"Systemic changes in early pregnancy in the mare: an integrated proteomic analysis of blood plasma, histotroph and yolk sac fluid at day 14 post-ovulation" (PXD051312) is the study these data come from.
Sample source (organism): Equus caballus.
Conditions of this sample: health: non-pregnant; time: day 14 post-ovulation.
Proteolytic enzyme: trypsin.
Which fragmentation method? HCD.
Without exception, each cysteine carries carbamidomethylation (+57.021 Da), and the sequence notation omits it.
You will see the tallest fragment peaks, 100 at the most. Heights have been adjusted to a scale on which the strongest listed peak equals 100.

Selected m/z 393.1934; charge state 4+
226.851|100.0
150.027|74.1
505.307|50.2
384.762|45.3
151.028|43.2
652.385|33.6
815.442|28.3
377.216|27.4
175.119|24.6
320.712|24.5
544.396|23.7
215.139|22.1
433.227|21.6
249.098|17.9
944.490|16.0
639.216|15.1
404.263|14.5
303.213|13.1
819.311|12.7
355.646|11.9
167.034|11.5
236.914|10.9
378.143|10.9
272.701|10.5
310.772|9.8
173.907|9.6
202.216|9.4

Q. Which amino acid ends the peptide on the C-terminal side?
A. Lysine, written K.

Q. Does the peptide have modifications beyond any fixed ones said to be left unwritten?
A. No reportable modification.

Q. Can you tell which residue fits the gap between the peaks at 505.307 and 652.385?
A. Peak-to-peak difference 147.078; matches phenylalanine (F), residue mass 147.068.

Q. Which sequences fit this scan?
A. VCTQHEYFTTRK - very high, 99%

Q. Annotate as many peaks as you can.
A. 505.307 -> y(4), 652.385 -> y(5), 815.442 -> y(6), 944.490 -> y(7), 404.263 -> y(3), 303.213 -> y(2)